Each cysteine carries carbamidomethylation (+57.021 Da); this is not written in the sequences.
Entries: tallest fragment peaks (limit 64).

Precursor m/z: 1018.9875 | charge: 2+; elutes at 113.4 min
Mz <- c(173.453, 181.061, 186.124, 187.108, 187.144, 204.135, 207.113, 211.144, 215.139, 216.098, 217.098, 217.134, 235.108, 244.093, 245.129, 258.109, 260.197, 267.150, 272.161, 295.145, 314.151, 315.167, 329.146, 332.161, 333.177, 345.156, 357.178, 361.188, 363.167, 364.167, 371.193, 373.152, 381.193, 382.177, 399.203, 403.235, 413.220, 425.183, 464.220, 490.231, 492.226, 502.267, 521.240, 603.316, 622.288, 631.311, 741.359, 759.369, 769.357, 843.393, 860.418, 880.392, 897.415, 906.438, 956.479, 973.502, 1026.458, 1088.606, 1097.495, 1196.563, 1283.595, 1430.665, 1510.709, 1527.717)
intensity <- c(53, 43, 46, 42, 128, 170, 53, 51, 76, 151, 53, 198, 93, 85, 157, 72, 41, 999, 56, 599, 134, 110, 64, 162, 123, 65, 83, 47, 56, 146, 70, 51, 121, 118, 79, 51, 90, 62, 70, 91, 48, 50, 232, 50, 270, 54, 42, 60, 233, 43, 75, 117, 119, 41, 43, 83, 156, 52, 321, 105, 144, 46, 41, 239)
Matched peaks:
204.14 y2
333.18 y3
464.22 y4
521.24 y5
622.29 y6
769.36 y7
897.42 y8
1026.46 y9
1097.50 y10
1196.56 y11
1283.60 y12
1430.67 y13
1527.72 y14
295.15 b2
382.18 b3
186.12 y2-H2O
187.11 y2-NH3
315.17 y3-H2O
880.39 y8-NH3
364.17 b3-H2O
492.23 b4-H2O
267.15 a2
207.11 FS-CO internal
216.10 SQ internal
217.10 FS-H2O internal
217.13 PF-CO internal
235.11 FS internal
245.13 PF internal
258.11 EQ internal
314.15 PFS-H2O internal
329.15 AEQ internal
332.16 PFS internal
345.16 FSQ-H2O internal
363.17 FSQ internal
502.27 PFSVA internal
631.31 PFSVAE internal
Plausible peptides: {"FFSQPFSVAEQFTGMEGK": 0.90}
Modified residues: none; Chemical formula: C94H133N21O28S; Error: +12.5 ppm; Cleavages seen: 15 of 17; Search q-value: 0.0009; From protein: ATP synthase subunit beta (atpD, Q8RGE2); Precursor neutral mass: 2035.960 Da

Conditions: The sample material stems from Fusobacterium nucleatum subsp. nucleatum ATCC 23726. Sample conditions: strain: ATCC 23726; material: cells; genome: NZ_CP028109.1. Protein digestion was performed with trypsin. The instrument was Orbitrap Fusion, and the fragmentation method was HCD.